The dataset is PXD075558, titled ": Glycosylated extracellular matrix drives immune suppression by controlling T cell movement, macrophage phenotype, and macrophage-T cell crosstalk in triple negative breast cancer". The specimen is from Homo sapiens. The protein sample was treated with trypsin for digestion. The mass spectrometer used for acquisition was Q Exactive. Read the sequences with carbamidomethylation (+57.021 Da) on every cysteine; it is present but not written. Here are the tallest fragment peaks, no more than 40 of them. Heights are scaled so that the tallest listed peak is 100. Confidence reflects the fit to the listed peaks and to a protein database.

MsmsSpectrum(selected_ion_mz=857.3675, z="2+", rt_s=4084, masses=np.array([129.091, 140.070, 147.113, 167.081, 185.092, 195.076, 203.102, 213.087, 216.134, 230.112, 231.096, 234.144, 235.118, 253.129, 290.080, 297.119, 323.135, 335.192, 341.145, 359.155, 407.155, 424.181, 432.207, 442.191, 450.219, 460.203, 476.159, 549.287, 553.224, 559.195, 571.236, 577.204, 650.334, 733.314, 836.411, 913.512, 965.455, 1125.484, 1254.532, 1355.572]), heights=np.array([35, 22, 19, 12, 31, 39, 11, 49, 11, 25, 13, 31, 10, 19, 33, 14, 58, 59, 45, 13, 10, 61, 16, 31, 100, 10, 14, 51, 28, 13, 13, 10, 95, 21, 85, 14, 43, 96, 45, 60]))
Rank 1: ETQTECEWTVDTSK (very high)
Mods: only the fixed ones
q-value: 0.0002
Measured neutral mass: 1712.720 Da
Peak labels: y1 147.113, y2 234.144, y3 335.192, y4 450.219, y5 549.287, y6 650.334, y7 836.411, y8 965.455, y9 1125.484, y10 1254.532, y11 1355.572, b2 231.096, b3 359.155, b4 460.203, y2-H2O 216.134, y4-H2O 432.207, y12-H2O++ 733.314, b2-H2O 213.087, b3-H2O 341.145, b4-H2O 442.191, b5-H2O 571.236, a2 203.102, int(TQ) 230.112, int(EC) 290.080, int(CEW) 476.159, int(CEWT) 577.204